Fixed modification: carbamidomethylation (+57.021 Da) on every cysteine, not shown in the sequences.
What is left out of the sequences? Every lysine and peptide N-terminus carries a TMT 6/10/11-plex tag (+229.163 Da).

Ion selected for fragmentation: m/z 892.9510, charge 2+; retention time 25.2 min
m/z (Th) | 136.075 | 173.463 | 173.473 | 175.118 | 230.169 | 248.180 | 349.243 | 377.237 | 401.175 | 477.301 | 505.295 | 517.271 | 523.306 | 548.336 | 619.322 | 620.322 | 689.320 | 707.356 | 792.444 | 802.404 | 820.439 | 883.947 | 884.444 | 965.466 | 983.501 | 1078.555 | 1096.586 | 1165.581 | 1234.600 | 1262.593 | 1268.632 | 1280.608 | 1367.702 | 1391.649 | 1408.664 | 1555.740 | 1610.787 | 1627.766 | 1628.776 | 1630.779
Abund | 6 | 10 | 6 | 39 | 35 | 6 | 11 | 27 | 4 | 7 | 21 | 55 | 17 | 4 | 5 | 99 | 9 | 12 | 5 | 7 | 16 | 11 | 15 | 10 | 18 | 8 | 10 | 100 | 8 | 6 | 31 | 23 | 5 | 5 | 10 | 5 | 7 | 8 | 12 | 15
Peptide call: FQN[Deamidated]SIYLGDVQDR
Certainty: 99%
Chemical formula: C76[13C]4H122N19[15N]O26 | Theoretical neutral mass: 1783.8944 Da | Error: -3.9 ppm | Matched intensity: 86% | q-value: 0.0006 | From protein: Coatomer subunit alpha (CTHT_0049000, G0SB59) | Protein positions: 740-752 | Species: Chaetomium thermophilum | Observed mass: 1783.887 Da
Fragment assignments: y(1) = 175.118 | y(4) = 517.271 | y(6) = 689.320 | y(7) = 802.404 | y(8) = 965.466 | y(9) = 1078.555 | y(10) = 1165.581 | y(11) = 1280.608 | y(12) = 1408.664 | b(1) = 377.237 | b(2) = 505.295 | b(3) = 620.322 | b(4) = 707.356 | b(5) = 820.439 | b(6) = 983.501 | b(7) = 1096.586 | b(9) = 1268.632 | b(10) = 1367.702 | b(12) = 1610.787 | y(3)-NH3 = 401.175 | y(11)-H2O = 1262.593 | y(12)-NH3 = 1391.649 | a(1) = 349.243 | a(2) = 477.301 | a(5) = 792.444 | precursor-H2O²⁺ = 883.947 | precursor-NH3²⁺ = 884.444 | imm(Y) = 136.075 | tag ion = 230.169

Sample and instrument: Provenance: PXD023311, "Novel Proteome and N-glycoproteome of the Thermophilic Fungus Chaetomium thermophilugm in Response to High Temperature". The sample originates from Thermochaetoides thermophila. Peptides were generated by digestion with trypsin. How were the spectra acquired? On Q Exactive Plus, using HCD.